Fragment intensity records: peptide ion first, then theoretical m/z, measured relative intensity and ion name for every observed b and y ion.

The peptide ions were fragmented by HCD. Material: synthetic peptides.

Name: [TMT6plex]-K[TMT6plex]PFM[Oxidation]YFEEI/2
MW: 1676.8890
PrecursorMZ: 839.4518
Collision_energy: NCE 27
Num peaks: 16
132.1019 2 y1
261.1445 2 y2
390.1871 2 y3
489.7960 9 b4++
537.2555 1 y4
571.3276 15 b5++
587.4281 36 b1
644.8619 31 b6++
709.3831 65 b7++
773.9044 100 b8++
831.5493 2 b3
978.5847 4 b4
1091.4755 10 y8
1141.6479 2 b5
1288.7164 4 b6
1417.7590 3 b7

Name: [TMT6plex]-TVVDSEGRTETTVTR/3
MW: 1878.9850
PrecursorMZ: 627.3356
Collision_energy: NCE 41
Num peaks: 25
175.1190 54 y1
276.1666 8 y2
331.2179 24 b1
375.2350 7 y3
430.2863 33 b2
476.2827 9 y4
510.7753 69 y9++
529.3547 21 b3
537.2931 9 b8++
575.2966 3 y10++
577.3304 31 y5
618.8126 100 y11++
644.3817 78 b4
652.3382 12 b10++
676.3260 5 y12++
702.8621 11 b11++
706.3730 19 y6
725.8602 9 y13++
753.3859 24 b12++
775.3945 11 y14++
802.9201 9 b13++
807.4207 31 y7
853.4439 14 b14++
860.4563 14 b6
917.4777 4 b7

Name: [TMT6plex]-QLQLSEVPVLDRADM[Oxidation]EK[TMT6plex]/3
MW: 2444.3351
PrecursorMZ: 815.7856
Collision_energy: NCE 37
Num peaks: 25
358.2288 100 b1
376.2757 58 y1
471.3128 50 b2
497.7631 17 y6++
505.3183 21 y2
599.3714 67 b3
652.3537 12 y3
709.8792 8 y10++
712.4555 33 b4
759.4134 8 y11++
767.3807 8 y4
799.4875 17 b5
804.4695 8 b12++
838.4178 4 y5
839.9881 4 b13++
867.4507 8 y13++
897.5016 54 b14++
923.9927 4 y14++
928.5301 75 b6
988.0220 4 y15++
1027.5985 50 b7
1035.5405 4 b16++
1044.5641 12 y16++
1223.7197 4 b9
1451.8307 8 b11

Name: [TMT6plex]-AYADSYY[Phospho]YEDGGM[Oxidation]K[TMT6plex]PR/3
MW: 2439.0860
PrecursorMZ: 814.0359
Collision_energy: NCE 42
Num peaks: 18
175.1190 30 y1
272.1717 61 y2
301.2073 78 b1
315.2184 15 y3++
445.7576 15 y6++
464.2707 49 b2
503.2711 2 y7++
535.3077 27 b3
629.4296 5 y3
649.3240 3 y9++
650.3347 100 b4
737.3668 56 b5
890.5079 1 y6
900.4301 35 b6
1143.4597 10 b7
1306.5231 2 b8
1435.5657 2 b9
1550.5925 3 b10

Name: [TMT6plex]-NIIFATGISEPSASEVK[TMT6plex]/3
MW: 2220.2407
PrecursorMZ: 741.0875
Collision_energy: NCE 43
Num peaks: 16
344.2131 30 b1
376.2757 80 y1
457.2972 74 b2
473.7740 4 y7++
475.3441 42 y2
570.3813 100 b3
604.3867 15 y3
691.4188 28 y4
717.4497 52 b4
762.4559 13 y5
788.4868 30 b5
849.4879 19 y6
889.5345 13 b6
946.5406 52 y7
1059.6400 3 b8
1162.6154 2 y9

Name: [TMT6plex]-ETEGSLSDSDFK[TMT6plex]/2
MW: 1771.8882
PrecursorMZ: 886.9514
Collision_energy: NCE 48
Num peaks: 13
359.2128 100 b1
376.2757 39 y1
460.2605 34 b2
523.3442 55 y2
589.3031 33 b3
638.3711 6 y3
646.3245 33 b4
725.4031 8 y4
733.3566 24 b5
846.4406 4 b6
933.4727 2 b7
1048.4996 6 b8
1250.5586 3 b10

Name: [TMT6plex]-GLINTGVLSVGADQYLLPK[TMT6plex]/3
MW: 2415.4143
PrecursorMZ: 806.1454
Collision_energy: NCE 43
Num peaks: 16
237.1679 2 y2++
287.1917 3 b1
376.2757 27 y1
400.2757 14 b2
473.3285 100 y2
513.3598 15 b3
586.4125 12 y3
627.4027 13 b4
699.4966 6 y4
728.4504 9 b5
785.4719 47 b6
884.5403 33 b7
997.6243 11 b8
1084.6564 6 b9
1183.7247 2 b10
1426.8103 1 b13

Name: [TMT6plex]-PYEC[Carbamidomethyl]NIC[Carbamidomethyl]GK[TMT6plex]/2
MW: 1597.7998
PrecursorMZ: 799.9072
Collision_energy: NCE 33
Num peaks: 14
376.2757 38 y1
433.2972 62 y2
490.2863 44 b2
593.3278 100 y3
619.3289 70 b3
706.4119 28 y4
779.3596 25 b4
820.4548 34 y5
893.4025 44 b5
980.4855 51 y6
1006.4865 30 b6
1109.5281 24 y7
1166.5172 18 b7
1272.5914 12 y8

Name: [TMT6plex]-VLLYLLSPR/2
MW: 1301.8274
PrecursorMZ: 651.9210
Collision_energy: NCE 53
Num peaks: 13
175.1190 38 y1
272.1717 26 y2
329.2386 87 b1
359.2037 8 y3
442.3227 100 b2
472.2878 5 y4
555.4067 97 b3
585.3719 3 y5
718.4701 32 b4
748.4352 3 y6
831.5541 4 b5
861.5193 1 y7
974.6033 1 y8

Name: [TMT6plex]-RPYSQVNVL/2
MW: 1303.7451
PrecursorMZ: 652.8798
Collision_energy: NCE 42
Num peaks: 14
132.1019 7 y1
231.1703 10 y2
367.2133 15 b4++
386.2713 26 b1
431.2426 100 b5++
480.7769 36 b6++
537.7983 89 b7++
587.3325 3 b8++
646.3874 2 b3
733.4194 8 b4
861.4780 24 b5
919.4883 2 y8
960.5464 6 b6
1074.5894 16 b7